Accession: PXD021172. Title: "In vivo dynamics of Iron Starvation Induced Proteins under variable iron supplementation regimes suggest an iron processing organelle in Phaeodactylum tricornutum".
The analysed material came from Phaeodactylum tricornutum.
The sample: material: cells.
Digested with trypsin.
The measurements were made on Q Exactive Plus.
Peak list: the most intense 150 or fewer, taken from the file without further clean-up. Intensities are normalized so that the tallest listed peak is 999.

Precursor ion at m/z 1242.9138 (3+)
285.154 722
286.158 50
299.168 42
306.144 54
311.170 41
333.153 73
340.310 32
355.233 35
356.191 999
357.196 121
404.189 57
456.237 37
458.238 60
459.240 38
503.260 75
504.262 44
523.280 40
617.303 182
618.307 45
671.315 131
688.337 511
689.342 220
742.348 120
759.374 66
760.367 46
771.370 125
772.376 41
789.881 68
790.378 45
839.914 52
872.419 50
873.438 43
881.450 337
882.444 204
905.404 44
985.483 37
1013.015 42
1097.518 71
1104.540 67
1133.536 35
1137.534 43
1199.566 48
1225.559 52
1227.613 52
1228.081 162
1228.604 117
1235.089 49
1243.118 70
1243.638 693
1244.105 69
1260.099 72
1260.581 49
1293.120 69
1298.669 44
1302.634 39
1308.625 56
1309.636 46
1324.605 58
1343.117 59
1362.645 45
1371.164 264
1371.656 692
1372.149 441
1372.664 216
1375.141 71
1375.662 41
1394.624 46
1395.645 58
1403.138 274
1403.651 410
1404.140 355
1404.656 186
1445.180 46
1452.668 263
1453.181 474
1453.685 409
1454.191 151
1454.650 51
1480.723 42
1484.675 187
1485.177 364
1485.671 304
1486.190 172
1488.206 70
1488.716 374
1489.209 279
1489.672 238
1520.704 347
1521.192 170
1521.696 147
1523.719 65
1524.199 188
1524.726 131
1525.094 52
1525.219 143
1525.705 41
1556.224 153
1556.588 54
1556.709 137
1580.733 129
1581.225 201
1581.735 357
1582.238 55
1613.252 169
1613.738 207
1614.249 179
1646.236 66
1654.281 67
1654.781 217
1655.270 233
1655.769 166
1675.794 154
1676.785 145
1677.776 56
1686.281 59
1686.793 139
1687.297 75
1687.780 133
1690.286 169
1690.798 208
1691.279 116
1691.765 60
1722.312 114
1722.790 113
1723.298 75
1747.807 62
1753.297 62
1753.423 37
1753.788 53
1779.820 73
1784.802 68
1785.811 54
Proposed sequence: (cam)-INAFNAAYGTESC(cam)VM(ox)SFIVNRPSNEPGFYLER 0.40
Matched peaks: 356.191: b_3 | 285.154: b_2 | 688.337: b_6 | 1453.181: y_25-CH4SO^2+ isotope | 1403.651: y_24^2+ isotope | 1453.685: y_25-CH4SO^2+ 2nd isotope | 1485.177: y_25^2+ isotope | 881.450: y_7 | 1485.671: y_25^2+ 2nd isotope | 1403.138: y_24^2+ | 1452.668: y_25-CH4SO^2+ | 689.342: b_6 isotope | 1484.675: y_25^2+ | 617.303: b_5 | 1454.191: y_25-CH4SO^2+ 3rd isotope | 1686.793: y_29^2+ isotope | 671.315: b_6-NH3 | 357.196: b_3 isotope | 742.348: b_7-NH3 | 503.260: b_4 | 1687.297: y_29^2+ 2nd isotope | 333.153: internal NAF | 789.881: y_13^2+ | 759.374: b_7 | 1686.281: y_29^2+ | 404.189: internal AFNA | 1308.625: y_11 | 306.144: internal AAY | 286.158: b_2 isotope | 1394.624: y_24-NH3^2+ | 1309.636: y_11 isotope | 790.378: y_13^2+ isotope | 618.307: b_5 isotope | 504.262: b_4 isotope | 905.404: b_8-NH3 | 1013.015: y_17^2+